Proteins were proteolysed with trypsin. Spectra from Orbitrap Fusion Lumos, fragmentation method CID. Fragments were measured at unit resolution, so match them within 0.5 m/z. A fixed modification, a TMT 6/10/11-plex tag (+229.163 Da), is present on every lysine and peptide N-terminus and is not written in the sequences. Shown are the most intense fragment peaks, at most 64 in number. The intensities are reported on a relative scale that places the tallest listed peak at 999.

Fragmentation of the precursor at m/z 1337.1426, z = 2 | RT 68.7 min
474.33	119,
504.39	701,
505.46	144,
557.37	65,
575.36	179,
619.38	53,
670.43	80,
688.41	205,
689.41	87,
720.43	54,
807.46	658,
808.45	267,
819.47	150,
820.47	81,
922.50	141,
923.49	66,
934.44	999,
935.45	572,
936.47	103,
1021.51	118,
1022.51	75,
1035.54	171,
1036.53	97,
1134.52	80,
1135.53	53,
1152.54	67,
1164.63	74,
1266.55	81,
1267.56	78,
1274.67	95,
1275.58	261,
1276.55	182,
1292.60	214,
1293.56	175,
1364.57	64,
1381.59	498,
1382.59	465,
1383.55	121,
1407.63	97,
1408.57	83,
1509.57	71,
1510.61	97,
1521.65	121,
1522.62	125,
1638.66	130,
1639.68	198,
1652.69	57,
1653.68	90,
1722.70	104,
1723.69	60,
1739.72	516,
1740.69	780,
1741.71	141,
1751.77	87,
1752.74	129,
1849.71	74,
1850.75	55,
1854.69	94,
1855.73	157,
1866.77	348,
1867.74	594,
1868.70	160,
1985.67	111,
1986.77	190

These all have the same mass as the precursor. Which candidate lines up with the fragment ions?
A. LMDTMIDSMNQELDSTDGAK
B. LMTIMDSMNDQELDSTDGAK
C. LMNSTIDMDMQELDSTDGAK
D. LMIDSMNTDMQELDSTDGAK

The answer is B. In terms of matched b and y ions, the counts are 17 for A, 27 for B, 15 for C and 17 for D.

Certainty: confident
Identified fragments: 504.39 -> y3 | 619.38 -> y4 | 720.43 -> y5 | 807.46 -> y6 | 922.50 -> y7 | 1035.54 -> y8 | 1164.63 -> y9 | 1292.60 -> y10 | 1407.63 -> y11 | 1521.65 -> y12 | 1652.69 -> y13 | 1739.72 -> y14 | 1854.69 -> y15 | 474.33 -> b2 | 575.36 -> b3 | 688.41 -> b4 | 819.47 -> b5 | 934.44 -> b6 | 1021.51 -> b7 | 1152.54 -> b8 | 1266.55 -> b9 | 1381.59 -> b10 | 1509.57 -> b11 | 1638.66 -> b12 | 1751.77 -> b13 | 1866.77 -> b14 | 1274.67 -> y10-H2O | 1275.58 -> y10-NH3 | 1722.70 -> y14-NH3 | 557.37 -> b3-H2O | 670.43 -> b4-H2O | 1134.52 -> b8-H2O | 1364.57 -> b10-NH3 | 1849.71 -> b14-NH3 | 505.46 -> y3 isotope | 689.41 -> b4 isotope | 808.45 -> y6 isotope | 820.47 -> b5 isotope | 923.49 -> y7 isotope | 935.45 -> b6 isotope | 1022.51 -> b7 isotope | 1036.53 -> y8 isotope | 1267.56 -> b9 isotope | 1276.55 -> y10-NH3 isotope | 1293.56 -> y10 isotope | 1382.59 -> b10 isotope | 1408.57 -> y11 isotope | 1522.62 -> y12 isotope | 1723.69 -> y14-NH3 isotope | 1850.75 -> b14-NH3 isotope